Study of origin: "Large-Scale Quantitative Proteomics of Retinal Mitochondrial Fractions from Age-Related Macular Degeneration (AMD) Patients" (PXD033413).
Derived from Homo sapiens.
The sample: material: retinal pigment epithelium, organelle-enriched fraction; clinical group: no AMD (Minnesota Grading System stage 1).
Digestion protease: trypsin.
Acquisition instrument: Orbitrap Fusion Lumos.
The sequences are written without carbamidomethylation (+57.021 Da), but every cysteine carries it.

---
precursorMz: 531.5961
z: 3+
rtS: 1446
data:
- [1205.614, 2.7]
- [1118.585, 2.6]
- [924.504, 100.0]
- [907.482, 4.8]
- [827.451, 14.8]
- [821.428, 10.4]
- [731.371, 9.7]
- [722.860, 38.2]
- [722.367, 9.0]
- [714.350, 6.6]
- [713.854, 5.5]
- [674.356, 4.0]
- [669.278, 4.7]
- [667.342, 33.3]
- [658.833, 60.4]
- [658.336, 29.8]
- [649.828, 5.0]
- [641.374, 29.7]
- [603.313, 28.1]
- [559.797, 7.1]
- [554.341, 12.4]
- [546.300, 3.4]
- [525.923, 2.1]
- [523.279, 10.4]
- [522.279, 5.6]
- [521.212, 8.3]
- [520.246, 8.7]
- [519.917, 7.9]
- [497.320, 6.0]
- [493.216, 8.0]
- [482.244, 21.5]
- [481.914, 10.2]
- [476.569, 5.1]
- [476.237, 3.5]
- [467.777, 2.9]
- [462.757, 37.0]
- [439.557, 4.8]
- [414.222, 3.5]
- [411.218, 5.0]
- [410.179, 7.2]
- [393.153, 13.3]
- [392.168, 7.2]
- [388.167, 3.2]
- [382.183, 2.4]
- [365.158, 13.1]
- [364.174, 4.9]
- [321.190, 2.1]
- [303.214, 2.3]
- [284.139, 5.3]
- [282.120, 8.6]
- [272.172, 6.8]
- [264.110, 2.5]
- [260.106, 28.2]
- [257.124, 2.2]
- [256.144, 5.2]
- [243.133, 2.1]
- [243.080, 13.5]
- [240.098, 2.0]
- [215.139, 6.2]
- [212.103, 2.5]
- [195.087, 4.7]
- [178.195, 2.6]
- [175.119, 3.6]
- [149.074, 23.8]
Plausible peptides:
#1 MQQSGHPWSGPKPR (99%)
PTMs: none
Theoretical neutral mass: 1591.7678 Da
Error: -0.8 ppm
Intensity explained: 71%
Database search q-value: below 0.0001
Protein's organism: Homo sapiens
Stretches of unproven order: G5-H6, P11-K12
Peak annotations: {"y8": 924.504, "y12-NH3^2": 658.833, "y13-NH3^2": 722.860, "y8^2": 462.757, "y12^2": 667.342, "y12-H2O^2": 658.336, "y6": 641.374, "b2": 260.106, "y11^2": 603.313, "y7": 827.451, "b2-NH3": 243.080, "y5": 554.341, "y13^2": 731.371, "y13-H2O^2": 722.367, "internal-SGH": 282.120, "internal-QSGH": 410.179, "y10^2": 559.797, "y2": 272.172, "y4": 497.320, "y9-H2O^2": 522.279, "internal-PW": 284.139, "internal-PW-CO": 256.144, "y8-NH3": 907.482, "internal-GH": 195.087, "b6": 669.278, "y1": 175.119, "b3": 388.167, "y11": 1205.614, "y10": 1118.585, "internal-SGH-H2O": 264.110, "internal-QQ": 257.124, "y6^2": 321.190, "precursor-NH3^3": 525.923}